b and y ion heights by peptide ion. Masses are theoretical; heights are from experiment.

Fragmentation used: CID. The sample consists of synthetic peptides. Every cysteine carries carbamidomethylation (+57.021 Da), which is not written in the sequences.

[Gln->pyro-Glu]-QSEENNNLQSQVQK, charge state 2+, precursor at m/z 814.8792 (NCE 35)
275.171[10.0] y2
328.114[3.0] b3
374.240[22.0] y3
457.157[5.0] b4
502.298[17.0] y4
571.199[9.0] b5
586.805[13.0] y10^2+
589.330[100.0] y5
651.326[23.0] y11^2+
685.242[19.0] b6
715.847[9.0] y12^2+
717.389[66.0] y6
799.285[24.0] b7
830.473[28.0] y7
912.369[98.0] b8
944.516[27.0] y8
1040.428[27.0] b9
1058.559[19.0] y9
1127.460[16.0] b10
1172.602[9.0] y10
1255.519[7.0] b11
1354.587[37.0] b12
1482.646[11.0] b13

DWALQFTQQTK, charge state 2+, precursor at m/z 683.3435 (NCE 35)
248.160[10.0] y2
302.114[34.0] b2
303.166[2.0] y5^2+
373.151[70.0] b3
376.219[19.0] y3
440.730[10.0] y7^2+
486.235[57.0] b4
497.272[6.0] y8^2+
504.278[37.0] y4
532.790[10.0] y9^2+
605.325[58.0] y5
614.293[36.0] b5
625.830[12.0] y10^2+
752.394[88.0] y6
761.362[28.0] b6
862.409[31.0] b7
880.452[100.0] y7
990.468[20.0] b8
993.536[57.0] y8
1064.573[44.0] y9
1118.526[21.0] b9
1219.574[42.0] b10

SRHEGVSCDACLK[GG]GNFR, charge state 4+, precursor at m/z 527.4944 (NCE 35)
170.752[2.0] b4^3+
175.119[4.0] y1
191.103[1.0] b3^2+
244.140[11.0] b2
245.801[1.0] y5^3+
247.130[1.0] y4^2+
255.625[6.0] b4^2+
283.496[2.0] y6^3+
284.135[21.0] b5^2+
305.136[2.0] b8^3+
322.187[8.0] y2
333.670[15.0] b6^2+
336.840[3.0] y7^3+
343.479[3.0] b9^3+
367.158[8.0] b10^3+
368.198[33.0] y5^2+
377.186[43.0] b7^2+
381.199[12.0] b3
398.861[5.0] y9^3+
420.501[4.0] b11^3+
424.741[26.0] y6^2+
436.230[16.0] y3
452.205[13.0] y10^3+
457.201[13.0] b8^2+
458.196[3.0] b12^3+
481.215[14.0] y11^3+
493.252[100.0] y4
504.756[21.0] y7^2+
510.242[27.0] b4
514.714[100.0] b9^2+
533.245[4.0] y13^3+
538.909[6.0] b13^3+
540.274[28.0] y8^2+
550.233[40.0] b10^2+
567.263[12.0] b5
576.259[11.0] y14^3+
597.788[17.0] y9^2+
621.946[11.0] y15^3+
630.248[78.0] b11^2+
644.953[8.0] b16^3+
666.332[28.0] b6
673.979[5.0] y16^3+
677.803[40.0] y10^2+
686.790[38.0] b12^2+
721.319[48.0] y11^2+
735.390[31.0] y5
753.364[8.0] b7
770.853[8.0] y12^2+
799.364[9.0] y13^2+
836.370[1.0] b14^2+
848.474[11.0] y6
863.885[1.0] y14^2+
893.391[1.0] b15^2+
913.394[1.0] b8
1008.504[3.0] y7
1028.421[1.0] b9
1099.458[2.0] b10

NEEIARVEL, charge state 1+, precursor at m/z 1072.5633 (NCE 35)
360.213[2.0] y3
373.135[14.0] b3
486.219[11.0] b4
516.314[6.0] y4
557.257[6.0] b5
587.351[14.0] y5
700.435[79.0] y6
713.358[47.0] b6
812.426[20.0] b7
829.478[100.0] y7
941.469[92.0] b8
958.520[10.0] y8

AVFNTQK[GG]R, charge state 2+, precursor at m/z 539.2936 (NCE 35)
171.113[3.0] b2
175.119[3.0] y1
318.181[3.0] b3
380.707[2.0] y5^2+
417.257[13.0] y2
432.224[3.0] b4
454.241[100.0] y6^2+
503.775[5.0] y7^2+
533.272[1.0] b5
545.315[5.0] y3
646.363[16.0] y4
661.330[2.0] b6
760.406[21.0] y5
903.468[5.0] b7
907.474[15.0] y6

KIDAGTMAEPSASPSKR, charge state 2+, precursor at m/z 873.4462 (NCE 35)
357.213[5.0] b3
428.250[2.0] b4
485.272[2.0] b5
487.299[9.0] y4
574.331[9.0] y5
586.320[3.0] b6
645.368[3.0] y6
659.825[2.0] y13^2+
695.343[12.0] y14^2+
717.360[6.0] b7
732.400[3.0] y7
752.857[18.0] y15^2+
786.390[1.0] b16^2+
788.397[8.0] b8
809.399[14.0] y16^2+
829.453[100.0] y8
917.440[31.0] b9
958.495[23.0] y9
1029.532[30.0] y10
1160.573[19.0] y11
1172.562[4.0] b12
1259.594[6.0] b13
1261.620[8.0] y12
1318.642[14.0] y13
1389.679[17.0] y14
1504.706[7.0] y15
1571.773[8.0] b16
1617.790[1.0] y16